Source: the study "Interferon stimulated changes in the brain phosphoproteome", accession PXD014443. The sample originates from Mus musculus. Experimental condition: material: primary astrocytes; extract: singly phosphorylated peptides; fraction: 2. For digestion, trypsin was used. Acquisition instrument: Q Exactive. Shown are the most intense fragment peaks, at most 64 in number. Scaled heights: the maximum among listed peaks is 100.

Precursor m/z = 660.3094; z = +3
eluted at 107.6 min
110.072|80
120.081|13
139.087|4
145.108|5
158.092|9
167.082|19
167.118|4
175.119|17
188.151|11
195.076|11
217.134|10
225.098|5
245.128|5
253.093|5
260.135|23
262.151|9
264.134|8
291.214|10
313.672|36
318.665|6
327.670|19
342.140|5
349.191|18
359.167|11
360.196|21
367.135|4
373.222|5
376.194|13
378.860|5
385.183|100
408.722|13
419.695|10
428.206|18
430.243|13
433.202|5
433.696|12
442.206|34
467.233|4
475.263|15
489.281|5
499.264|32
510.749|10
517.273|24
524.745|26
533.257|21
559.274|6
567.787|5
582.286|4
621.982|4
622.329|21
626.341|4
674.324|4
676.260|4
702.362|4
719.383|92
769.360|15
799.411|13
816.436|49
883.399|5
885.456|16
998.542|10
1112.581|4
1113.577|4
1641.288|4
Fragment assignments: b6 2+ 385.183, y6 719.383, imm H 110.072, y7 816.436, b7 2+ 442.206, b4-H2O 499.264, b4 517.273, b1 260.135, y6 2+ 360.196, b9-H3PO4 2+ 533.257, y5 622.329, b5 2+ 327.670, y1 175.119, y8-H3PO4 885.456, b6 769.360, y4 475.263, imm F 120.081, y7 2+ 408.722, y7-NH3 799.411, y3 376.194, b3 430.243, b7-NH3 2+ 433.696, y3-NH3 359.167, y9-H3PO4 998.542, y2 262.151, y1-NH3 158.092, b5-H2O 2+ 318.665, b7-H2O 2+ 433.202, b2 373.222, internal HD 253.093, internal SH 225.098, a4 489.281, b7 883.399, whole tag 145.108, y2-NH3 245.128, y6-NH3 702.362, internal HDN 367.135, y10-H3PO4 iso1 1113.577, y10-H3PO4 1112.581
Possible peptides: {"[+144.1021]-DLGSHDNLS[+79.9663]PPFVNSR": "secure, 99%"}
PTMs: an iTRAQ 4-plex tag on the N-terminus and phosphorylation on S9
Formula: C79[13C]3H128N24[15N]O30P
Precursor mass error: -0.2 ppm
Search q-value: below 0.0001
Species: Mus musculus
Order not shown by the fragments: L8-S9